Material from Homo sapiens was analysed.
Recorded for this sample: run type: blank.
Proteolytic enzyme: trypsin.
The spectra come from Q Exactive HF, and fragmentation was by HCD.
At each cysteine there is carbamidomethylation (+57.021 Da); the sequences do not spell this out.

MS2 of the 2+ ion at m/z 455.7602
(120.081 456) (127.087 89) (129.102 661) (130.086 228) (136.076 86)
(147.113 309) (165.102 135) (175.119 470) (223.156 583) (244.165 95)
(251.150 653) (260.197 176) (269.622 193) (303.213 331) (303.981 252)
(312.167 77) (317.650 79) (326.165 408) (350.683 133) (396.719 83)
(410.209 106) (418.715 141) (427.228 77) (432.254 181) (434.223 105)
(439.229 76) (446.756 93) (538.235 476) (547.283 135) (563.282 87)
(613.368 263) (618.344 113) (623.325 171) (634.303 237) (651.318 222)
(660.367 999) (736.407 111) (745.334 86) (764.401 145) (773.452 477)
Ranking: {"HLLDEKR": "65%", "HIEEVRK": "30%"}
Neutral mass: 909.506 Da
Assignments for the first candidate: 660.367 y5, 251.150 b2, 223.156 a2, 773.452 y6, 175.119 y1, 303.213 y2, 432.254 y3, 547.283 y4, 446.756 precursor-H2O++